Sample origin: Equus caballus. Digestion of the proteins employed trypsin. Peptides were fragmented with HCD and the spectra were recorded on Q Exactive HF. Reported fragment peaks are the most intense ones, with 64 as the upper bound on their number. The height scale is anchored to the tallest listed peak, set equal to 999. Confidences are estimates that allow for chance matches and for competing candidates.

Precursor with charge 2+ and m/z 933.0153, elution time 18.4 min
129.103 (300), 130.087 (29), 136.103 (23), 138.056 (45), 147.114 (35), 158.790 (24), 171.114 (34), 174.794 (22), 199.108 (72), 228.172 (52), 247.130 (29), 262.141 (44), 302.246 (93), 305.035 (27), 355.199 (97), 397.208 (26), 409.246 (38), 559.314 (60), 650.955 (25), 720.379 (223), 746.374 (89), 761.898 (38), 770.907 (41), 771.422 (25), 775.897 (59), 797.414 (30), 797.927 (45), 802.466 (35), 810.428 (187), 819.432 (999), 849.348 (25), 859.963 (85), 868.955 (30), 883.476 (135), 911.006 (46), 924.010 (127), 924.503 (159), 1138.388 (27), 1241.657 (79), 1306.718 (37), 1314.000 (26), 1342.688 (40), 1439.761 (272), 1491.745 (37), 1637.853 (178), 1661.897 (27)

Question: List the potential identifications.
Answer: VKPTPTPSRPSGTPSLDK
Conf.: 0.99
Close rivals: none

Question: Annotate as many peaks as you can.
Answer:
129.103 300 y1-H2O
130.087 29 y1-NH3
136.103 23 none
138.056 45 none
147.114 35 y1
158.790 24 none
171.114 34 internal PT-CO
174.794 22 none
199.108 72 internal PT
228.172 52 b2
247.130 29 none
262.141 44 y2
302.246 93 none
305.035 27 none
355.199 97 none
397.208 26 internal PTPT
409.246 38 b4-NH3
559.314 60 y5
650.955 25 none
720.379 223 y14 2+
746.374 89 none
761.898 38 y15-H2O 2+
770.907 41 y15 2+
771.422 25 none
775.897 59 none
797.414 30 none
797.927 45 none
802.466 35 none
810.428 187 y16-H2O 2+
819.432 999 y16 2+
849.348 25 none
859.963 85 b17 2+
868.955 30 none
883.476 135 y17 2+
911.006 46 none
924.010 127 precursor-H2O 2+
924.503 159 precursor-NH3 2+
1138.388 27 none
1241.657 79 y12
1306.718 37 b13
1314.000 26 none
1342.688 40 none
1439.761 272 y14
1491.745 37 none
1637.853 178 y16
1661.897 27 none

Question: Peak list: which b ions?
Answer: b2, b13 and b17.